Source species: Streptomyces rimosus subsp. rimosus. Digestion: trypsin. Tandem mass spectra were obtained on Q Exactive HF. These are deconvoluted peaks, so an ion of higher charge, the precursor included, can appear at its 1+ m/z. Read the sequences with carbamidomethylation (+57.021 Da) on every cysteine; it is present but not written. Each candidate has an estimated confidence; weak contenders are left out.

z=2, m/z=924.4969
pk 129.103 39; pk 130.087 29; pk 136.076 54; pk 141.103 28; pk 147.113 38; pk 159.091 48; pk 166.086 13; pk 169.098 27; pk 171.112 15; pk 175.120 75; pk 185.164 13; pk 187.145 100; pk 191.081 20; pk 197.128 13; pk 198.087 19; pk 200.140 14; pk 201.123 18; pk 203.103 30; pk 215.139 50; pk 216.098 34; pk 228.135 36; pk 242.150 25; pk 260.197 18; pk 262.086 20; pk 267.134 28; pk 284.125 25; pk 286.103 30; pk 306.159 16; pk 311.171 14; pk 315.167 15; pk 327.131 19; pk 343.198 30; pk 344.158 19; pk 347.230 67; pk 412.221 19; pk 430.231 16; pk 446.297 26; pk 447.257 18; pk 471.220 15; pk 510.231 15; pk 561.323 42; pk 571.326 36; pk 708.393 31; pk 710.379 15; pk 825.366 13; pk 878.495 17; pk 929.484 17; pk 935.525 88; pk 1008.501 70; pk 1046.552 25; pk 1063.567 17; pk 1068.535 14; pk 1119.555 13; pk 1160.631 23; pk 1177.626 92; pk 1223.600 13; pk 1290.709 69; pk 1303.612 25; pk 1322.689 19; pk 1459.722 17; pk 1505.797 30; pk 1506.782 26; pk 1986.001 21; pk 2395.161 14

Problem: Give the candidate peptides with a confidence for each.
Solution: {"TLQSQLNQGGLFDVSLK": 0.99}

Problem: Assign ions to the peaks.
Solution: y(1) 147.113; y(2) 260.197; y(3) 347.230; y(4) 446.297; y(5) 561.323; y(6) 708.393; y(8) 878.495; y(9) 935.525; y(11) 1177.626; y(12) 1290.709; y(14) 1505.797; b(2) 215.139; b(3) 343.198; b(4) 430.231; y(1)-H2O 129.103; y(1)-NH3 130.087; y(10)-NH3 1046.552; b(2)-H2O 197.128; b(4)-H2O 412.221; a(2) 187.145; int(GL) 171.112; int(QS-H2O) 198.087; int(LN-CO) 200.140; int(SL) 201.123; int(QS) 216.098; int(LN) 228.135; int(LQ) 242.150; int(QSQ) 344.158

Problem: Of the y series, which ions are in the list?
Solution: y1, y2, y3, y4, y5, y6, y8, y9, y11, y12 and y14.

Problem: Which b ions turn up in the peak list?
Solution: b2, b3 and b4.

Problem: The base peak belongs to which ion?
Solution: At m/z 187.145: a(2), corresponding to the first 2 residues (TL), charge 1+, minus CO.

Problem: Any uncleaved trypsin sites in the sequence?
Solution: None present.